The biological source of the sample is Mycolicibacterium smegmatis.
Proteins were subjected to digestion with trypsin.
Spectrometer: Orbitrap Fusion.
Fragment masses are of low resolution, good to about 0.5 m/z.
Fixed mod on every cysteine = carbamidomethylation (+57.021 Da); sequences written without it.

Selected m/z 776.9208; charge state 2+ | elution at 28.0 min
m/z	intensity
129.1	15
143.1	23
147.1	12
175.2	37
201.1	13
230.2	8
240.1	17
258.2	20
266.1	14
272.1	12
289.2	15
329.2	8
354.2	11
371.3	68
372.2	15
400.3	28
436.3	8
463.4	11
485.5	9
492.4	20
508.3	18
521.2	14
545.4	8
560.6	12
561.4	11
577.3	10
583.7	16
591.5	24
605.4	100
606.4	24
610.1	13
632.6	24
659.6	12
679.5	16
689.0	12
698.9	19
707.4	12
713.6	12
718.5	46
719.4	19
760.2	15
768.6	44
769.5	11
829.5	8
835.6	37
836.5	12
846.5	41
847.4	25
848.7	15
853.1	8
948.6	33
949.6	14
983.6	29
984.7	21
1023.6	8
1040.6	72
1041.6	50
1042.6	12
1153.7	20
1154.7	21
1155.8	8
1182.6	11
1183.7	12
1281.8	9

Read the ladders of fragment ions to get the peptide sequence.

The precursor at m/z 776.9208 with charge 2+ has a neutral mass of 1551.827 Da.

y series read C-terminus first; origin at water plus a proton (19.018):
y1 175.2: +156.2 = R
y3 371.3: +196.1 = possibly P + V (order not shown)
y4 508.3: +137.0 = H
y5 605.4: +97.1 = P
y6 718.5: +113.1 = L/I
y7 846.5: +128.0 = K/Q
y8 983.6: +137.1 = H
y9 1040.6: +57.0 = G
y10 1153.7: +113.1 = L/I
y11 1281.8: +128.1 = K/Q
Beyond the last y ion, up to the whole peptide (MH+): 271.0 = possibly D + R (order not shown)

b ions in order from the N-terminus, measured from a proton (1.007):
b2 143.1: +142.1 = a gap consistent with A + A
b3 272.1: +129.0 = E
b4 400.3: +128.2 = K/Q
b(n) 707.4: +307.1 = possibly C(+57.02) + F, or C(+57.02) + M(+15.99) (order not shown)
b(n) 835.6: +128.2 = K/Q
b(n) 948.6: +113.0 = L/I
b(n) 1182.6: +234.0 = possibly A + Y, or F + S, or H + P, or M(+15.99) + S (order not shown)
From: last b ion; to: whole peptide (MH+ - H2O); difference: 352.2 = a gap, left open

What the steps support is [142.1]E(K/Q)LGH(K/Q)LPH[196.1]R; they leave the rest open. L = Leu or Ile.

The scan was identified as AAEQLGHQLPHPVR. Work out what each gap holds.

142.1: AA, 142.074 by calculation
196.1: PV, 196.121 by calculation
Whole peptide: calculated 1551.827 Da, measured 1551.827.

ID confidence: secure
Peaks accounted for: 175.2 y1+; 371.3 y3+; 508.3 y4+; 605.4 y5+; 718.5 y6+; 846.5 y7+; 983.6 y8+; 492.4 y8++; 1040.6 y9+; 1153.7 y10+; 1281.8 y11+; 143.1 b2+; 272.1 b3+; 400.3 b4+; 707.4 b7+; 835.6 b8+; 948.6 b9+; 1182.6 b11+; 829.5 y7-NH3+; 1023.6 y9-NH3+; 1154.7 a11+; 354.2 b7++ or y3-NH3+; 606.4 y5+ isotope; 719.4 y6+ isotope; 836.5 b8+ isotope; 847.4 y7+ isotope; 949.6 b9+ isotope; 984.7 y8+ isotope; 1041.6 y9+ isotope